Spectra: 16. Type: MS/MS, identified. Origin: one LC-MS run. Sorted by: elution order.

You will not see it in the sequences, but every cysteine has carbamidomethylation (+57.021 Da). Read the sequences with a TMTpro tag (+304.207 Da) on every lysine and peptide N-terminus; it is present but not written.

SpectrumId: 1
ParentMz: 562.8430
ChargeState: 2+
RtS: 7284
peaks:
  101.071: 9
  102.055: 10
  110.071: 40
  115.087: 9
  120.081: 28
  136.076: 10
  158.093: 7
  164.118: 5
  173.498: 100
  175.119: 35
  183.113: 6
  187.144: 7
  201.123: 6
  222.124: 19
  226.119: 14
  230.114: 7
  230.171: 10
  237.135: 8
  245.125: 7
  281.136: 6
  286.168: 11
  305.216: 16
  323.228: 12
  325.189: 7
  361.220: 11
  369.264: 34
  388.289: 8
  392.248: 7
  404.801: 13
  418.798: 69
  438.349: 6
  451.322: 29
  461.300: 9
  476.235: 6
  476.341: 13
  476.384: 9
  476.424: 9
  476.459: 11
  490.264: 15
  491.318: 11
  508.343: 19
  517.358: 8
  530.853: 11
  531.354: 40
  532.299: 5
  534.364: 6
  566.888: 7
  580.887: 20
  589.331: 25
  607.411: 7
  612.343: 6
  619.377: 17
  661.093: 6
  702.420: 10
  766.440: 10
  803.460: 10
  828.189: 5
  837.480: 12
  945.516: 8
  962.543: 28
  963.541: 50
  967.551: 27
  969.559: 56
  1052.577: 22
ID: SVQFALR (0.90)
Peak assignments: 101.07 is Q immonium; 120.08 is F immonium; 158.09 is y1-NH3+; 175.12 is y1+; 305.22 is tag ion; 392.25 is b1+; 491.32 is b2+; 619.38 is b3+; 766.44 is b4+; 837.48 is b5+

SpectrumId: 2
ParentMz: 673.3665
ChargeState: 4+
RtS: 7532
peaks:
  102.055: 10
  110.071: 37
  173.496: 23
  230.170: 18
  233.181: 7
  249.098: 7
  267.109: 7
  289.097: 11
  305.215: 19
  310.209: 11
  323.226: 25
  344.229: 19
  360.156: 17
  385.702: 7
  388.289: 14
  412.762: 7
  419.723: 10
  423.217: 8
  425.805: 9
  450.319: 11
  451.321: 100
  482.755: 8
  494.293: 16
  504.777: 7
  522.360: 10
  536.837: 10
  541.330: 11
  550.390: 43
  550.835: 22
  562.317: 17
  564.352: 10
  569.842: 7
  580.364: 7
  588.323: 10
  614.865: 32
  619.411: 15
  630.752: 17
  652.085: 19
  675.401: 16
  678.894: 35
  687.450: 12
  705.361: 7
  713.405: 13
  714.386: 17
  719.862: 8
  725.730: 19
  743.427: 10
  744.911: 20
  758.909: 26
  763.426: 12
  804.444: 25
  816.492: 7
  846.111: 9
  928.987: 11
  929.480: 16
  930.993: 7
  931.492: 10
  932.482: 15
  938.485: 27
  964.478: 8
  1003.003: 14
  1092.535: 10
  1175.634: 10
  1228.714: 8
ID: EQLECQLQTEKDEK (0.99)
Peak assignments: 102.06 is E immonium; 305.22 is tag ion; 451.32 is y1+; 562.32 is b2+; 564.35 is y4++; 580.36 is y2+; 675.40 is b3+; 743.43 is y7++; 804.44 is b4+; 964.48 is b5+; 1092.54 is b6+

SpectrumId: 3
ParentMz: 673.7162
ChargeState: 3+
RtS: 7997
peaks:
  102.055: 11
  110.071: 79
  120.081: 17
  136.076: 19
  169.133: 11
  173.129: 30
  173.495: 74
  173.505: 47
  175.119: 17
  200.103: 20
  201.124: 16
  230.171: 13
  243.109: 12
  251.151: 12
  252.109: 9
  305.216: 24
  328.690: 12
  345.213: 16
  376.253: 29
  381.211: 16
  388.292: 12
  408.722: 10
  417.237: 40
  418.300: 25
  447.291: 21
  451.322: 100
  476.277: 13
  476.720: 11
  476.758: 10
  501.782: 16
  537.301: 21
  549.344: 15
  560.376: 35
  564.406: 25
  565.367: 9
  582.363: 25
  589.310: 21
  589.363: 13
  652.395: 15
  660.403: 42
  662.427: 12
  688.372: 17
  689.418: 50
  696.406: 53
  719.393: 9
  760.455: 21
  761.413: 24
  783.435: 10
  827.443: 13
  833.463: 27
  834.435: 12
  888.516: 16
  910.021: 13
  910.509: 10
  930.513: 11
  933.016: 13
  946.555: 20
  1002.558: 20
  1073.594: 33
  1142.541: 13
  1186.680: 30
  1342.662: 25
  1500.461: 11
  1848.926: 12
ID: AALEAQNALHNMK (0.99)
Peak assignments: 102.06 is E immonium; 110.07 is H immonium; 200.10 is AQ internal; 243.11 is QN internal; 251.15 is LH internal; 252.11 is HN internal; 305.22 is tag ion; 376.25 is b1+; 408.72 is y4-NH3++; 417.24 is y4++; 447.29 is b2+; 451.32 is y1+; 560.38 is b3+; 582.36 is y2+; 689.42 is b4+; 696.41 is y3+; 719.39 is b11++; 760.46 is b5+; 833.46 is y4+; 888.52 is b6+; 946.56 is y5+; 1002.56 is b7+; 1073.59 is b8+; 1186.68 is b9+

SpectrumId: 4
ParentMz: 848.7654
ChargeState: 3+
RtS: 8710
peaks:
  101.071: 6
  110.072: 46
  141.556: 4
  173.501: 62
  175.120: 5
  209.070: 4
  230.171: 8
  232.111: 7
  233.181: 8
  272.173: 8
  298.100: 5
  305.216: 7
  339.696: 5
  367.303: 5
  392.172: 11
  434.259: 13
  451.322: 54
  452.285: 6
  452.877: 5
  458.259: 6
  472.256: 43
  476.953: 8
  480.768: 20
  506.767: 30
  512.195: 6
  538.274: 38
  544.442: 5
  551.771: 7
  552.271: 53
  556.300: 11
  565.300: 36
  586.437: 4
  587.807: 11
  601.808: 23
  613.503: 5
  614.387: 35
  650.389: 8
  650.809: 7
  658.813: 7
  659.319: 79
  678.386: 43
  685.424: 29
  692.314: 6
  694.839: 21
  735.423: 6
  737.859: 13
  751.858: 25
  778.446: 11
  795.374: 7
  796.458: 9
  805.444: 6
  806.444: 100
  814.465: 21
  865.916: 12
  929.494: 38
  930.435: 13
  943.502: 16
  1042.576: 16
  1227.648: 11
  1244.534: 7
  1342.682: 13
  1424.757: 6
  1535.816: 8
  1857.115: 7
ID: EMIQHCVDANIDEAYK (0.99)
Peak assignments: 101.07 is Q immonium; 110.07 is H immonium; 298.10 is HC internal; 305.22 is tag ion; 434.26 is b1+; 451.32 is y1+; 472.26 is b5++; 512.20 is HCVD internal; 552.27 is b6++; 565.30 is b2+; 601.81 is b7++; 614.39 is y2+; 650.39 is a3+; 650.81 is b8-NH3++; 659.32 is b8++; 678.39 is b3+; 685.42 is y3+; 694.84 is b9++; 751.86 is b10++; 778.45 is a4+; 796.46 is y4-H2O+; 806.44 is b4+; 814.47 is y4+; 865.92 is b12++; 929.49 is y5+; 930.44 is b13++; 943.50 is b5+; 1042.58 is y6+; 1342.68 is y9+

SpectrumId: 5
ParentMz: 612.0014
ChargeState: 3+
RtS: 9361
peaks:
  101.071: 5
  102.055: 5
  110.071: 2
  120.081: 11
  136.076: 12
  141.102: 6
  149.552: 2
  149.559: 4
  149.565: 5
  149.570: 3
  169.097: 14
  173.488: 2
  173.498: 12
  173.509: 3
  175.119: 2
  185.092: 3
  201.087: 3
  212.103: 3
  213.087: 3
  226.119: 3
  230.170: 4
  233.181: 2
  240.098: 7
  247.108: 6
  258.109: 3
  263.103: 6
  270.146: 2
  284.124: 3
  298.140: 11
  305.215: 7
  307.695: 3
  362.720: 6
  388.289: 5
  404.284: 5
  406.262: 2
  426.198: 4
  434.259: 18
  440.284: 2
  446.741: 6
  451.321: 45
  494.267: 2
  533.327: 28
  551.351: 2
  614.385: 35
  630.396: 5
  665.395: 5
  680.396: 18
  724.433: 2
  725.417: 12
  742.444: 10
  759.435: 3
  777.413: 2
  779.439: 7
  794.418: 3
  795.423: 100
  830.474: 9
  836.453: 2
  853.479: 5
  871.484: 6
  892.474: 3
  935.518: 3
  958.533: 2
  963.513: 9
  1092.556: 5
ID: EVFDPAEQYK (0.99)
Peak assignments: 101.07 is Q immonium; 102.06 is E immonium; 120.08 is F immonium; 136.08 is Y immonium; 141.10 is PA-CO internal; 169.10 is PA internal; 185.09 is DP-CO internal; 201.09 is AE internal; 213.09 is DP internal; 240.10 is EQ-H2O internal; 258.11 is EQ internal; 263.10 is FD internal; 284.12 is DPA internal; 298.14 is PAE internal; 305.22 is tag ion; 307.70 is y2++; 406.26 is a1+; 426.20 is PAEQ internal; 434.26 is b1+; 451.32 is y1+; 533.33 is b2+; 614.39 is y2+; 680.40 is b3+; 724.43 is y3-H2O+; 725.42 is y3-NH3+; 742.44 is y3+; 777.41 is b4-H2O+; 795.42 is b4+; 853.48 is y4-H2O+; 871.48 is y4+; 892.47 is b5+; 935.52 is a6+; 963.51 is b6+; 1092.56 is b7+
Apparently also in the isolation window: VFNNPQAESVGIVR [z=3] - 175.12 is y1+; 551.35 is b2+; 630.40 is y6+; 665.40 is b3+; 759.44 is y7+; 779.44 is b4+; 830.47 is y8+; 958.53 is y9+

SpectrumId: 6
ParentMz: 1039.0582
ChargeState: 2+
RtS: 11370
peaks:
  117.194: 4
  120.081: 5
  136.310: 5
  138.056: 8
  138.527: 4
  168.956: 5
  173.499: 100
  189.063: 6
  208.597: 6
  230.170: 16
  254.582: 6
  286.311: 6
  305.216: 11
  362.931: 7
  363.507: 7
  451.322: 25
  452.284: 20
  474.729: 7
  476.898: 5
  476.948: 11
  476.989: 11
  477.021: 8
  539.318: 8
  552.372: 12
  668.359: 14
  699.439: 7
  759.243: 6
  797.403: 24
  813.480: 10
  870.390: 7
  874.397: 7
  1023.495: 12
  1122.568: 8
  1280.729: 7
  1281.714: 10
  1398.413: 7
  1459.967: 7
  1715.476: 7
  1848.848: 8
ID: FSEEPEVAANFTK (0.99)
Peak assignments: 120.08 is F immonium; 305.22 is tag ion; 451.32 is y1+; 452.28 is b1+; 539.32 is b2+; 552.37 is y2+; 668.36 is b3+; 699.44 is y3+; 797.40 is b4+; 813.48 is y4+; 1023.50 is b6+; 1122.57 is b7+; 1280.73 is y9+

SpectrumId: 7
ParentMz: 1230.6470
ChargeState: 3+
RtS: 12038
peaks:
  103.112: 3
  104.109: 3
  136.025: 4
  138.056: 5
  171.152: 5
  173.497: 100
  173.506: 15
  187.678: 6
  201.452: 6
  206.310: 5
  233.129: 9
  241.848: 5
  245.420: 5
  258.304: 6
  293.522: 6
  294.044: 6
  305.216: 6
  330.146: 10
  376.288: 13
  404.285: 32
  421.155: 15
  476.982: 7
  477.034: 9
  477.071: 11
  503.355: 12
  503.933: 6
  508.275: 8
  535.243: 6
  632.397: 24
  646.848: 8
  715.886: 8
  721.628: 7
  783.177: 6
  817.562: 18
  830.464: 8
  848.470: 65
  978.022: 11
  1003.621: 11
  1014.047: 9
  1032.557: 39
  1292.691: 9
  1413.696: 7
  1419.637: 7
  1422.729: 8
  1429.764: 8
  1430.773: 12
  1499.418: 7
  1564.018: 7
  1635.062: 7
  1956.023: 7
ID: VVETDPSPYCIVAPDTVIHCEGEPIKR (0.90)
Peak assignments: 305.22 is tag ion; 376.29 is a1+; 404.29 is b1+; 421.16 is PYC internal; 503.36 is b2+; 632.40 is b3+; 646.85 is y8++; 817.56 is y4+; 830.46 is b5-H2O+; 848.47 is b5+; 978.02 is y14++; 1003.62 is y6+; 1032.56 is b7+; 1292.69 is b9+; 1429.76 is y9+; 1430.77 is y9+ 13C

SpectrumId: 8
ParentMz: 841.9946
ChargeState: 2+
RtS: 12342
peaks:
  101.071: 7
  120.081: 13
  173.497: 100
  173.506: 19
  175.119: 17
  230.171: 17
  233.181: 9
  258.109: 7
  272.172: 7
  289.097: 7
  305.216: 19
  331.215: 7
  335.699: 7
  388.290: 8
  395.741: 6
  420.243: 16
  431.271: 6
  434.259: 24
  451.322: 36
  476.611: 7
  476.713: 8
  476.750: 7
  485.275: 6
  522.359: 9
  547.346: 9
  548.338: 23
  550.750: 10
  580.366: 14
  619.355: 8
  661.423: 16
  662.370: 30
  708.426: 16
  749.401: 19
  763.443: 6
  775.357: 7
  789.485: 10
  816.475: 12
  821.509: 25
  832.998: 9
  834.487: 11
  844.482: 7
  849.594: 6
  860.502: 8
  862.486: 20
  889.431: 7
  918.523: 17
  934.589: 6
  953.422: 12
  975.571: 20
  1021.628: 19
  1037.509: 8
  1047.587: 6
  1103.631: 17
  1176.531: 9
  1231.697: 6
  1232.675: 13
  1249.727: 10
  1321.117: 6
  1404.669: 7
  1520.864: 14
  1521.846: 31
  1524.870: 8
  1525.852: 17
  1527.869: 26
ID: ELDSLLQEK (0.99)
Peak assignments: 101.07 is Q immonium; 305.22 is tag ion; 434.26 is b1+; 451.32 is y1+; 547.35 is b2+; 580.37 is y2+; 662.37 is b3+; 708.43 is y3+; 749.40 is b4+; 821.51 is y4+; 833.00 is prec-H2O++; 834.49 is a5+; 844.48 is b5-H2O+; 862.49 is b5+; 934.59 is y5+; 975.57 is b6+; 1021.63 is y6+; 1103.63 is b7+; 1232.68 is b8+; 1249.73 is y8+

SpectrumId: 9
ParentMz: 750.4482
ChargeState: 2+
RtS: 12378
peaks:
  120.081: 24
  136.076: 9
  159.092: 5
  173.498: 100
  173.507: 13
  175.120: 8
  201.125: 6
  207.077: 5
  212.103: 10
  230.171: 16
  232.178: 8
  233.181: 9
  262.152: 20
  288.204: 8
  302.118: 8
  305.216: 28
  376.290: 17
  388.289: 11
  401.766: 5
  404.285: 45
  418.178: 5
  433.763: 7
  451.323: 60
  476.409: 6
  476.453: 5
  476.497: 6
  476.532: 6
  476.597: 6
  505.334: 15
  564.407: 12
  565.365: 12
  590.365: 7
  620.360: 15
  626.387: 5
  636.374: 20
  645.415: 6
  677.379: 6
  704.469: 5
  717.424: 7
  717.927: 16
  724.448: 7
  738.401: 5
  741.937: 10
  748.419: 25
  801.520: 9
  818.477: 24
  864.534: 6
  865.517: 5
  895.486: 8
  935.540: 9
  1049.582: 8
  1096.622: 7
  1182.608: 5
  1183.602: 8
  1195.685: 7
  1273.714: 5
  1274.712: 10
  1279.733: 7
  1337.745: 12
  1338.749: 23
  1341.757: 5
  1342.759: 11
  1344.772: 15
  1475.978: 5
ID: VTMLWNK (0.98)
Peak assignments: 159.09 is W immonium; 305.22 is tag ion; 376.29 is a1+; 404.29 is b1+; 451.32 is y1+; 505.33 is b2+; 565.37 is y2+; 636.37 is b3+; 741.94 is prec-NH3++; 864.53 is y4+; 935.54 is b5+; 1049.58 is b6+; 1096.62 is y6+

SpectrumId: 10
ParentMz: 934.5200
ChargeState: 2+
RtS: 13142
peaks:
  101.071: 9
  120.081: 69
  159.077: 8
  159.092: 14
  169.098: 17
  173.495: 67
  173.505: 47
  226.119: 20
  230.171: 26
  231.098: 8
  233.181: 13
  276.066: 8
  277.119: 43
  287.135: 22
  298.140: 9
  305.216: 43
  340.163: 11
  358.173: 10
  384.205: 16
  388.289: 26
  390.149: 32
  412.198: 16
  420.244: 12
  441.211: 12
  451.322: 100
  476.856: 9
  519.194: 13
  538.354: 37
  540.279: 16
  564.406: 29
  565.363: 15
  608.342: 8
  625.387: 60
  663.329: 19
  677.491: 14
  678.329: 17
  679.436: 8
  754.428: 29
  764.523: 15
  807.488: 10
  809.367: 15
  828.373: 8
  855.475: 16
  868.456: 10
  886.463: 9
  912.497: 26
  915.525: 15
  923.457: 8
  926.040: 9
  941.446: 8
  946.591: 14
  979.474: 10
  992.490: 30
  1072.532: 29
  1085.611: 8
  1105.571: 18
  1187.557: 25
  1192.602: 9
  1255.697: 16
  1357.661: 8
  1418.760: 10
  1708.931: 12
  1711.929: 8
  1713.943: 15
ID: DEEMIGPILDK (0.90)
Peak assignments: 305.22 is tag ion; 420.24 is b1+; 451.32 is y1+; 678.33 is b3+; 679.44 is y3+; 809.37 is b4+; 946.59 is y6+; 979.47 is b6+

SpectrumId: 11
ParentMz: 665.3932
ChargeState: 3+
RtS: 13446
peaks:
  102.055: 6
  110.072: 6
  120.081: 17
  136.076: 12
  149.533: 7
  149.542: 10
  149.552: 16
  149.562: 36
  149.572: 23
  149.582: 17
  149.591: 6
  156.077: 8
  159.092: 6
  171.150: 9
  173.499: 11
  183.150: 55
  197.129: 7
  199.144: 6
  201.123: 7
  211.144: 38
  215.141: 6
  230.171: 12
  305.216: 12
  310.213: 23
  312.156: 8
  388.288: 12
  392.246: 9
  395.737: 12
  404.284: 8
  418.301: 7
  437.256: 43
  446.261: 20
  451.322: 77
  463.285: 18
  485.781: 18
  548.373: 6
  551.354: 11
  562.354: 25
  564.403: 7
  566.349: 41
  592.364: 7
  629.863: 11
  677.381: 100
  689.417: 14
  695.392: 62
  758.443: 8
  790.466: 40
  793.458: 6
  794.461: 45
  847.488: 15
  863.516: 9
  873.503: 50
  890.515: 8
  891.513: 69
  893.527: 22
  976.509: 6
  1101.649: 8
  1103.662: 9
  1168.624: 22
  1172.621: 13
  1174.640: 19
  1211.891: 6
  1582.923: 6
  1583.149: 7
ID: SAVDLTPIVVEDK (0.99)
Peak assignments: 102.06 is E immonium; 171.15 is VV-CO internal; 183.15 is PI-CO internal; 197.13 is LT-H2O internal; 199.14 is VV internal; 211.14 is PI internal; 215.14 is LT internal; 305.22 is tag ion; 310.21 is PIV internal; 392.25 is b1+; 451.32 is y1+; 463.29 is b2+; 562.35 is b3+; 566.35 is y2+; 677.38 is b4+; 695.39 is y3+; 790.47 is b5+; 793.46 is y12-NH3++; 794.46 is y4+; 863.52 is a6+; 873.50 is b6-H2O+; 891.51 is b6+; 893.53 is y5+; 1101.65 is b8+; 1103.66 is y7+

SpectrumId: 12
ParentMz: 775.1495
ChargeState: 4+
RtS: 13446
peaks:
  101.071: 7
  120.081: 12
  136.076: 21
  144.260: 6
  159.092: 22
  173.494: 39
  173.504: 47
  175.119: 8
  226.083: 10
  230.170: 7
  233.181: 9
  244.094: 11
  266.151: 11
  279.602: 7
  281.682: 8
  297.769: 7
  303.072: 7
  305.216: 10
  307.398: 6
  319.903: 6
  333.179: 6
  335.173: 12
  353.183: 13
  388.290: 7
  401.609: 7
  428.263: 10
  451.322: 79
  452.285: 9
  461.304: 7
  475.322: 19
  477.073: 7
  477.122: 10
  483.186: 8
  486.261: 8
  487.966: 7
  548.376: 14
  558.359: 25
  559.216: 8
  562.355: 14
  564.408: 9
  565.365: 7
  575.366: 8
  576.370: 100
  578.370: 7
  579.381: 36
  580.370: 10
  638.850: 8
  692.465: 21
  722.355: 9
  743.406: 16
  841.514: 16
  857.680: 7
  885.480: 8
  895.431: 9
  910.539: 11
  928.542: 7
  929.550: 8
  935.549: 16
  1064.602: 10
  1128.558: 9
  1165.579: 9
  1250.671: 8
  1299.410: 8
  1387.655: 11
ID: GLTPPASYNADGEQAAWENELQK (0.90)
Peak assignments: 101.07 is Q immonium; 136.08 is Y immonium; 159.09 is W immonium; 226.08 is EN-H2O internal; 244.09 is EN internal; 266.15 is PPA internal; 281.68 is y2-NH3++; 305.22 is tag ion; 353.18 is PPAS internal; 451.32 is y1+; 475.32 is b2+; 548.38 is a3+; 558.36 is b3-H2O+; 559.22 is WENE internal; 562.36 is y2-NH3+; 576.37 is b3+; 579.38 is y2+; 692.47 is y3+; 841.51 is b6+; 910.54 is b7-H2O+; 928.54 is b7+; 929.55 is b7+ 13C; 935.55 is y5+; 1064.60 is y6+; 1250.67 is y7+

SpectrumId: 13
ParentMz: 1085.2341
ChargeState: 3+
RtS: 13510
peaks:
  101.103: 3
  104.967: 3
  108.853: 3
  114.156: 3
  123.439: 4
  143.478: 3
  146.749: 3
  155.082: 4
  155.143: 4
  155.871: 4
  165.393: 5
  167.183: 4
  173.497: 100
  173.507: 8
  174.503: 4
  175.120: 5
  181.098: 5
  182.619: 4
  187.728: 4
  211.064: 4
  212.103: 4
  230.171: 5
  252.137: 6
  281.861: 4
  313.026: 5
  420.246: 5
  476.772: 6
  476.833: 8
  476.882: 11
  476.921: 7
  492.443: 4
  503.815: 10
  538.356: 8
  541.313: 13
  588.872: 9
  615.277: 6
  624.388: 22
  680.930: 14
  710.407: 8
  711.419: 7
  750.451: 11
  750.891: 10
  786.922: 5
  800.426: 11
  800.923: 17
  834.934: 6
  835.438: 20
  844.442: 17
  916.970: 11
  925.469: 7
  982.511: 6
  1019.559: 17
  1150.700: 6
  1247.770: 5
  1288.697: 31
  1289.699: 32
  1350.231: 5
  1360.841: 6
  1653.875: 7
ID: KGPDGLALPNNYCDFCLGDSK (0.90)
Peak assignments: 503.82 is b4++; 538.36 is y2+; 588.87 is b6++; 624.39 is b7++; 680.93 is b8++; 710.41 is y4+; 1247.77 is b7+; 1360.84 is b8+

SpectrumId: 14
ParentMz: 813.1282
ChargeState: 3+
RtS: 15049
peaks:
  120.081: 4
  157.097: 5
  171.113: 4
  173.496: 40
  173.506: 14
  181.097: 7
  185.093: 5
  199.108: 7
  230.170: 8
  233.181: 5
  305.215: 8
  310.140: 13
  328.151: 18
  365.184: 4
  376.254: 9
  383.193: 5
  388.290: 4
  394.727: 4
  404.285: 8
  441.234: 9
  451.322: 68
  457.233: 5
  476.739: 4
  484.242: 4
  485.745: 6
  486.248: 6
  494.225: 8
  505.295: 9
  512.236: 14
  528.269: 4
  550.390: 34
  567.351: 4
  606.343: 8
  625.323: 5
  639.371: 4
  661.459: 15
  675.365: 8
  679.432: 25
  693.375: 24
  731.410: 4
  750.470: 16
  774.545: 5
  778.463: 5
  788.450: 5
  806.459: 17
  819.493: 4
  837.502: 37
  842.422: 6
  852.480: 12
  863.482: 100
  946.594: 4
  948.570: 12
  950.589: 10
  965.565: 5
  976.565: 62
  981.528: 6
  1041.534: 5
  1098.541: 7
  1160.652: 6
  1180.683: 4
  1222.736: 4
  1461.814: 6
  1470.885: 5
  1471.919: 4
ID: AETSLGIPSPTEISAEVK (0.99)
Peak assignments: 157.10 is PS-CO internal; 171.11 is LG internal; 181.10 is PT-H2O internal; 185.09 is PS internal; 199.11 is PT internal; 305.22 is tag ion; 310.14 is PTE-H2O internal; 328.15 is PTE internal; 376.25 is b1+; 383.19 is PSPT internal; 441.23 is PTEI internal; 451.32 is y1+; 505.30 is b2+; 512.24 is PSPTE internal; 528.27 is PTEIS internal; 550.39 is y2+; 606.34 is b3+; 625.32 is PSPTEI internal; 639.37 is y9++; 675.37 is b4-H2O+; 679.43 is y3+; 693.38 is b4+; 731.41 is y11++; 750.47 is y4+; 778.46 is a5+; 788.45 is b5-H2O+; 806.46 is b5+; 819.49 is y5-H2O+; 837.50 is y5+; 863.48 is b6+; 948.57 is a7+; 950.59 is y6+; 976.57 is b7+; 1160.65 is b9+; 1180.68 is y8+; 1461.81 is y11+

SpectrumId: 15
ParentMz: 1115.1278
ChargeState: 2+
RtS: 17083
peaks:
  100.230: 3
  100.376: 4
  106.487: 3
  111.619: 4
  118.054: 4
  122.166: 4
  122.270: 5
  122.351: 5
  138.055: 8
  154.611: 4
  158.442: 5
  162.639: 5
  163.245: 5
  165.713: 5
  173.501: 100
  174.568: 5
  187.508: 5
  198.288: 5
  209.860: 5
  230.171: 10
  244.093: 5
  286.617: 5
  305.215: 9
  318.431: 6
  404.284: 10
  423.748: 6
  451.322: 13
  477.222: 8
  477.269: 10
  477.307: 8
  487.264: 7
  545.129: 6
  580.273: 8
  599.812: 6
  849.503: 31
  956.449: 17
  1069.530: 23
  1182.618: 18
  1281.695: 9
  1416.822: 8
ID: CDFTGALIVVPDVSK (0.99)
Peak assignments: 305.22 is tag ion; 451.32 is y1+; 580.27 is b2+; 849.50 is y5+; 956.45 is b6+; 1069.53 is b7+; 1182.62 is b8+; 1281.70 is b9+

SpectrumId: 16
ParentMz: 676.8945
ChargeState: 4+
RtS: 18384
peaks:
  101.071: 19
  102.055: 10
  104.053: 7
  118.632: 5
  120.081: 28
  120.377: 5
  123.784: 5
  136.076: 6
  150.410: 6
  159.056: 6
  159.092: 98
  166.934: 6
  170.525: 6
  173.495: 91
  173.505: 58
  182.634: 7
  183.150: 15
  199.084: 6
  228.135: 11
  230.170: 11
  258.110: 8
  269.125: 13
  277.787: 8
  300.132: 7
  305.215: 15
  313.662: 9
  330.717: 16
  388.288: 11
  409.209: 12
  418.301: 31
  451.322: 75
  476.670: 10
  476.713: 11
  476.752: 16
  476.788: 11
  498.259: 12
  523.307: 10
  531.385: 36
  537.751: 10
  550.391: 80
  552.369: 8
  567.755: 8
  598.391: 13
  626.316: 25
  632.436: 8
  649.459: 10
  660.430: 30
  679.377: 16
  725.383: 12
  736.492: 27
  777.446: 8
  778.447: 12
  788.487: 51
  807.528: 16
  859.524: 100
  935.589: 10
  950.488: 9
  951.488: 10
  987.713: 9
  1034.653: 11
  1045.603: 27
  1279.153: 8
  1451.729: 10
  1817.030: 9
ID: LLEQAWPLSEAQVQASVVK (0.99)
Peak assignments: 101.07 is Q immonium; 102.06 is E immonium; 159.09 is W immonium; 228.14 is QV internal; 258.11 is EQ internal; 305.22 is tag ion; 418.30 is b1+; 451.32 is y1+; 498.26 is PLSEA internal; 531.39 is b2+; 550.39 is y2+; 626.32 is PLSEAQ internal; 632.44 is a3+; 649.46 is y3+; 660.43 is b3+; 736.49 is y4+; 788.49 is b4+; 807.53 is y5+; 859.52 is b5+; 935.59 is y6+; 1034.65 is y7+; 1045.60 is b6+

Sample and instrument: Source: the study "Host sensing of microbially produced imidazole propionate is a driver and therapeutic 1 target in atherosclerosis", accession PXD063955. Organism of origin: Mus musculus. Cells lysed in 2% SDS/TCEP buffer with protease and phosphatase inhibitors, boiled, clarified; protein digested and analysed by LC-MS/MS on an Orbitrap Fusion, likely isobaric-labelled multiplexes with peptide fractions. Digestion: trypsin. Instrument and fragmentation method: Orbitrap Fusion, HCD.